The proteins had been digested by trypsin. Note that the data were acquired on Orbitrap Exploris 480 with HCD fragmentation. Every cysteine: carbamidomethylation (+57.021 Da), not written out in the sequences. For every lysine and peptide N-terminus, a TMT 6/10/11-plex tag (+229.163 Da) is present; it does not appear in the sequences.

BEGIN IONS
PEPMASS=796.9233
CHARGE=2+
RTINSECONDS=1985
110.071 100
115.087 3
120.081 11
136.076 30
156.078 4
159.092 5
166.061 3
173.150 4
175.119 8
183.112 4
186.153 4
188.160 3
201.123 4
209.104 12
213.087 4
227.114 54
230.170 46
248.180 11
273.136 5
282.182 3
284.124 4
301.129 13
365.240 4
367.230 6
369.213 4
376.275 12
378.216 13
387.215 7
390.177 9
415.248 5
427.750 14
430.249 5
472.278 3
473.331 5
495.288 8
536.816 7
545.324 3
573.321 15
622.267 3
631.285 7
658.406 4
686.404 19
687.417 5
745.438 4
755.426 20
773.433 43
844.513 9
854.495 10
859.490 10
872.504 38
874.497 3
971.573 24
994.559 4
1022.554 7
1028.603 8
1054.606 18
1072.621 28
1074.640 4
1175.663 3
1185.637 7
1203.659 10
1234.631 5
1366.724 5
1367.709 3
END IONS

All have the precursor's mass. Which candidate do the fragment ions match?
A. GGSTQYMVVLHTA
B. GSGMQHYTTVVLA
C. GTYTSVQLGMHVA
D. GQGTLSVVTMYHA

Answer: D

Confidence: fairly confident, 90%
What each peak is:
- 110.071: imm(H)
- 136.076: imm(Y)
- 183.112: int. LS-H2O
- 201.123: int. LS
- 209.104: y2-H2O
- 227.114: y2
- 230.170: whole tag
- 273.136: int. YH-CO
- 301.129: int. YH
- 390.177: y3
- 415.248: b2
- 545.324: a4
- 573.321: b4
- 622.267: y5
- 658.406: a5
- 686.404: b5
- 745.438: a6
- 755.426: b6-H2O
- 773.433: b6
- 844.513: a7
- 854.495: b7-H2O
- 872.504: b7
- 971.573: b8
- 1054.606: b9-H2O
- 1072.621: b9
- 1175.663: a10
- 1203.659: b10
- 1366.724: b11